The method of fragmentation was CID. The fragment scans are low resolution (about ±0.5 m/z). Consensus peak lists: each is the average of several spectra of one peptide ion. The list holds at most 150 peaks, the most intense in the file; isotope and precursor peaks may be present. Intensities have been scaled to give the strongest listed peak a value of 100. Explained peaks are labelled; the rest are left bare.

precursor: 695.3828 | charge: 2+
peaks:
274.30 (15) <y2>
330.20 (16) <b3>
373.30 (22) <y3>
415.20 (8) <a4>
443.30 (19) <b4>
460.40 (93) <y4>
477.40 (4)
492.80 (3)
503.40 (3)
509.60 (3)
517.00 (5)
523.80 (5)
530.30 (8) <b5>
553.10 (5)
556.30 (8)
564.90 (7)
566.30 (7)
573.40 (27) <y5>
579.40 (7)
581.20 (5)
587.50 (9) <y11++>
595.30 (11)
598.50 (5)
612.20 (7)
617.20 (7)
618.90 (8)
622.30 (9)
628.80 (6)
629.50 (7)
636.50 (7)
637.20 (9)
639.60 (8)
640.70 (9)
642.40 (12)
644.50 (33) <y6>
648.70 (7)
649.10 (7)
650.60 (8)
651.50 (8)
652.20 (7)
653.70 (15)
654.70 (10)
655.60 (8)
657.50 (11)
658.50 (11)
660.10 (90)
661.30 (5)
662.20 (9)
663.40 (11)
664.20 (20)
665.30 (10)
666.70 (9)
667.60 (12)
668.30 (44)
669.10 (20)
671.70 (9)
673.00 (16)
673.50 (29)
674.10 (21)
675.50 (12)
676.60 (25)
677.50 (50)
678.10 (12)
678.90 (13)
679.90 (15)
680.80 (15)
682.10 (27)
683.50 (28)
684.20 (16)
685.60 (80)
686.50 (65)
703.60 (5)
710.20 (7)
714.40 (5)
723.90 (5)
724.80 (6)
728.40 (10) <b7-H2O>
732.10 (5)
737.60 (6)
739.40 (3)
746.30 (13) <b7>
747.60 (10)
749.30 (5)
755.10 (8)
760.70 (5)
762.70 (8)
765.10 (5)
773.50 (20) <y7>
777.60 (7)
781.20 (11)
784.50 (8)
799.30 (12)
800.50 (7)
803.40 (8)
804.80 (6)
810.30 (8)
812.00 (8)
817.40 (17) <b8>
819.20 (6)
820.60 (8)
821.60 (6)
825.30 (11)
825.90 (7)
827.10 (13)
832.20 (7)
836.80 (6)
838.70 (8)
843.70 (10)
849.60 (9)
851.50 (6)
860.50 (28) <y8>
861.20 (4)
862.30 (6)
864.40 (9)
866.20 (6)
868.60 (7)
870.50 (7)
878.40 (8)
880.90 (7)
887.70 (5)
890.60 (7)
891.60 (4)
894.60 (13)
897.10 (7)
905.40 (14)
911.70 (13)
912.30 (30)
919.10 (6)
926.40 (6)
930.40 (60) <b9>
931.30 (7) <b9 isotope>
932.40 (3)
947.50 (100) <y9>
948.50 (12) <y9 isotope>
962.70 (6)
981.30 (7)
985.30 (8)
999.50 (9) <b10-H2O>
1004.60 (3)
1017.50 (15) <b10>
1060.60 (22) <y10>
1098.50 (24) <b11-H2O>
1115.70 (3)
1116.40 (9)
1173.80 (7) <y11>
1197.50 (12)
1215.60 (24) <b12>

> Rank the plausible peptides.
1) TDLISSEALSVVR: 99%

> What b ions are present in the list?
b3, b4, b5, b7, b8, b9, b10 and b12.

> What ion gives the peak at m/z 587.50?
m/z 587.50 = y11++; the last 11 residues (LISSEALSVVR), charge 2+.

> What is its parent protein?
Zinc-regulated GTPase metalloprotein activator 1 (zng1, O74310), residues 220 to 232.